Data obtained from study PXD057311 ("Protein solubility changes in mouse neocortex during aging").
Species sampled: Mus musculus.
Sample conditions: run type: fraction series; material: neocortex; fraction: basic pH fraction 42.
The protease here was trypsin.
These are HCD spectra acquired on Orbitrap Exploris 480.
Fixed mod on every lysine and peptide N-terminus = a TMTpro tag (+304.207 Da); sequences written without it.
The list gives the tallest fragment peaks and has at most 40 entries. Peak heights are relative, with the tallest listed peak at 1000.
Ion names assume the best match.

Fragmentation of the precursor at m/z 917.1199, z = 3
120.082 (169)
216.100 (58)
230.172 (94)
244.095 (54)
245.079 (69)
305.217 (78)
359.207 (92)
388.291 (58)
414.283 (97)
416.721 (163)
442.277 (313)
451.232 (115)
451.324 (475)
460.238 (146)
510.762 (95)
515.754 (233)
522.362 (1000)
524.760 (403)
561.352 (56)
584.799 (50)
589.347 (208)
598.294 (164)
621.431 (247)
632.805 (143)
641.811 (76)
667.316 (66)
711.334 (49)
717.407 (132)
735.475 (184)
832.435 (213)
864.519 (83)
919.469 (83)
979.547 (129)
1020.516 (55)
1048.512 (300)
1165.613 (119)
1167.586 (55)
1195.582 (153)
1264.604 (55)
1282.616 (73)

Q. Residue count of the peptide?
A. 19 amino acid residues.

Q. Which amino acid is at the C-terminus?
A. K, lysine.

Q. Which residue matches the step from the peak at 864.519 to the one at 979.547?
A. Peak-to-peak difference 115.028; matches aspartate (D), residue mass 115.027.

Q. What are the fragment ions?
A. Imm-F at 120.08, internal SQ at 216.10, internal QD at 244.10, internal ED at 245.08, whole tag at 305.22, b3²⁺ at 359.21, a1 at 414.28, b4²⁺ at 416.72, b1 at 442.28, b5-H2O²⁺ at 451.23, y1 at 451.32, b5²⁺ at 460.24, b6-H2O²⁺ at 515.75, y2 at 522.36, b6²⁺ at 524.76, a2 at 561.35, b2 at 589.35, b7²⁺ at 598.29, y3 at 621.43, b8-H2O²⁺ at 632.81, b8²⁺ at 641.81, b3 at 717.41, y4 at 735.48, b4 at 832.44, y5 at 864.52, b5 at 919.47, y6 at 979.55, a6 at 1020.52, b6 at 1048.51, y8 at 1165.61, a7 at 1167.59, b7 at 1195.58, b8-H2O at 1264.60, b8 at 1282.62

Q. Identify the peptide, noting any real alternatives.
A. HFQDSEFSSSQGEDENVAK - 99%

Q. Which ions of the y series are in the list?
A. y1, y2, y3, y4, y5, y6 and y8.